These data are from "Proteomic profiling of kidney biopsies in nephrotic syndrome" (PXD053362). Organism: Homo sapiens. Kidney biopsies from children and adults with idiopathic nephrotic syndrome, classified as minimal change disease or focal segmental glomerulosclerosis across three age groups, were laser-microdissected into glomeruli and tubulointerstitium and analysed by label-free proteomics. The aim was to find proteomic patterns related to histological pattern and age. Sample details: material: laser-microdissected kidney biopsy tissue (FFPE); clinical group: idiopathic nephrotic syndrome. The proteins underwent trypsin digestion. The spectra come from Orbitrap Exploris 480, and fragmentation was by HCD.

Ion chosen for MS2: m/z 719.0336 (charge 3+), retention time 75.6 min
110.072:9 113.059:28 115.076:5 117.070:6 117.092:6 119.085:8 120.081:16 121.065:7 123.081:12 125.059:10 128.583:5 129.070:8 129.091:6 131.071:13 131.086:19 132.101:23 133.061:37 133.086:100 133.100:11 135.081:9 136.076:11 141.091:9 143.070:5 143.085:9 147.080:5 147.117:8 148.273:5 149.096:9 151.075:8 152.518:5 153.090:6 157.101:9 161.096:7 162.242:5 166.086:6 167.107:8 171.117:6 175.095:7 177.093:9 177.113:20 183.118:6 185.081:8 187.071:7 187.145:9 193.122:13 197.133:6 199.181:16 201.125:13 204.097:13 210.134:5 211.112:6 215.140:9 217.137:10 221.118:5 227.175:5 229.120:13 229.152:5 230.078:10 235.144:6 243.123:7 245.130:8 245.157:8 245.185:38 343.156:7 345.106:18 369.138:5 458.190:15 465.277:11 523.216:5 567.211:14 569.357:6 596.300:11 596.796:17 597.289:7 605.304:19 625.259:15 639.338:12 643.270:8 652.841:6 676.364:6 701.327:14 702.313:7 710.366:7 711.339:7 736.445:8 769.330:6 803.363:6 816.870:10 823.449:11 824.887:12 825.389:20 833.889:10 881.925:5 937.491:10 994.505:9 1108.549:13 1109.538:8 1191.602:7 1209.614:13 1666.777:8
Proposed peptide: IITHPNFNGNTLDNDIMLI (0.99)
PTMs: none
Formula: C95H151N25O30S
Mass error: +0.5 ppm
Intensity explained: 29%
Cleavages seen: 10 of 18
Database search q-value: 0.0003
Protein: Trypsin (P00761)
Protein positions: 78-96
Organism: Sus scrofa
Measured neutral mass: 2154.079 Da
Cleavage: one end was not made by the enzyme
Labelled peaks:
- imm(H), 110.072
- imm(F), 120.081
- y1, 132.101
- a2, 199.181
- b2, 227.175
- y2, 245.185
- int. DND, 345.106
- int. LDND, 458.190
- b4, 465.277
- b11-H2O^2, 596.300
- b11-NH3^2, 596.796
- b11^2, 605.304
- b12-H2O^2, 652.841
- b7, 823.449
- b15-H2O^2, 824.887
- b15-NH3^2, 825.389
- b15^2, 833.889
- b16-NH3^2, 881.925
- b8, 937.491
- b9, 994.505
- b10, 1108.549
- b11-H2O, 1191.602
- b11, 1209.614
- b15, 1666.777